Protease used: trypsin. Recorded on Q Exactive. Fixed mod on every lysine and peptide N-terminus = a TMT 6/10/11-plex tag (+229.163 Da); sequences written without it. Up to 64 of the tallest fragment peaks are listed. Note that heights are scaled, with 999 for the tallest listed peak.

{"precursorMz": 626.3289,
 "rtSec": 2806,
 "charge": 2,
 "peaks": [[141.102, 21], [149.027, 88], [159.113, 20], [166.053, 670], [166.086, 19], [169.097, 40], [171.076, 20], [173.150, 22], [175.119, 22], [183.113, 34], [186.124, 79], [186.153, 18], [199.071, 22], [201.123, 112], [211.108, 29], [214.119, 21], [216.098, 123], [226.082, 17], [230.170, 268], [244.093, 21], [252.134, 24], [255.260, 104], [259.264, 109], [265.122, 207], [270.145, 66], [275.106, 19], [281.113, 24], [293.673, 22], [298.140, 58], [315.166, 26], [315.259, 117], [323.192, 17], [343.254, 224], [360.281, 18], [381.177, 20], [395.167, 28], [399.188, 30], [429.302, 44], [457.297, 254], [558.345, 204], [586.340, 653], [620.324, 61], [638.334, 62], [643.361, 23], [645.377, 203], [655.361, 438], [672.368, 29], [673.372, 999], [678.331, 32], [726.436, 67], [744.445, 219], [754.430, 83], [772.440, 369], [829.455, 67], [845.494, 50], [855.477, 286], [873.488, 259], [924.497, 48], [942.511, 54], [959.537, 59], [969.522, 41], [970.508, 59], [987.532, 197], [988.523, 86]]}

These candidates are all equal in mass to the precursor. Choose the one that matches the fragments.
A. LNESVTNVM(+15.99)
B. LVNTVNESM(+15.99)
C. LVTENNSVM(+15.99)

LNESVTNVM(+15.99), choice A.

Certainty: 99%
Peak identities: y1 = 166.053, int(NV-28) = 186.124, y2-64 = 201.123, int(NV) = 214.119, int(TN) = 216.098, int(NE-18) = 226.082, whole tag = 230.170, int(NE) = 244.093, y2 = 265.122, y3-64 = 315.166, a1 = 315.259, b1 = 343.254, a2 = 429.302, b2 = 457.297, a3 = 558.345, b3 = 586.340, a4 = 645.377, b4-18 = 655.361, b4 = 673.372, a5 = 744.445, b5-18 = 754.430, b5 = 772.440, a6 = 845.494, b6-18 = 855.477, b6 = 873.488, a7 = 959.537, b7-18 = 969.522, b7-17 = 970.508, b7 = 987.532